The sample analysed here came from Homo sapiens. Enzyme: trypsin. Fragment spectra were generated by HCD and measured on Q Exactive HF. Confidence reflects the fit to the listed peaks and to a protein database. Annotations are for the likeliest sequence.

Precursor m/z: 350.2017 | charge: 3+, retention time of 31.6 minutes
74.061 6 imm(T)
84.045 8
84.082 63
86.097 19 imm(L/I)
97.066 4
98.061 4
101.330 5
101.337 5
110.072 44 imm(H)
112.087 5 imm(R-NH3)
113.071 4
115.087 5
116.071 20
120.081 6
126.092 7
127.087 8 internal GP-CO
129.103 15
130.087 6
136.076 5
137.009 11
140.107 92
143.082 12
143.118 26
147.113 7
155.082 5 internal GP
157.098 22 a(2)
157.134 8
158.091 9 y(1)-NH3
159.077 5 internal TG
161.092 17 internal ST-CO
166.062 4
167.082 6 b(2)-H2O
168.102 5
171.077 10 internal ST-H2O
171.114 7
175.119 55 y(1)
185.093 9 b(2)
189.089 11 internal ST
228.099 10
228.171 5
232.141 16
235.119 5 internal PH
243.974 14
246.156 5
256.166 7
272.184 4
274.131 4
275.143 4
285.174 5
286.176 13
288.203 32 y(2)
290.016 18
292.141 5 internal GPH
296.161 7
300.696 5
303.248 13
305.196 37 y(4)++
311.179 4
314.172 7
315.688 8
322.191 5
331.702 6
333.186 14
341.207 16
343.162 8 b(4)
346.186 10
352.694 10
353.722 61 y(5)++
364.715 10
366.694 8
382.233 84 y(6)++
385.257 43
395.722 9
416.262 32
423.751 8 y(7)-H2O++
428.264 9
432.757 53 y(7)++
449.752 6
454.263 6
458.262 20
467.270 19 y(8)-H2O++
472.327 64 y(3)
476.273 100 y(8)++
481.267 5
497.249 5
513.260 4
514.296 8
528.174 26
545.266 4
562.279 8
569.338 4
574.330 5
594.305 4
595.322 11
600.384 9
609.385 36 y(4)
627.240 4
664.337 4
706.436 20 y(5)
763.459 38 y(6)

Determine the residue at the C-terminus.
R, arginine.

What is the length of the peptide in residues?
The peptide has 9 residues.

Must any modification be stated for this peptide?
Yes, it carries propionylation on K7.

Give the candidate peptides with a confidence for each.
PSTGPHK[Propionyl]LR
Match probability: 0.90

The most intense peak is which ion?
mz=476.273; ion=y(8)++; description=the last 8 residues (STGPHKLR), charge 2+

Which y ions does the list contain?
y1, y2, y3, y4, y5, y6, y7 and y8.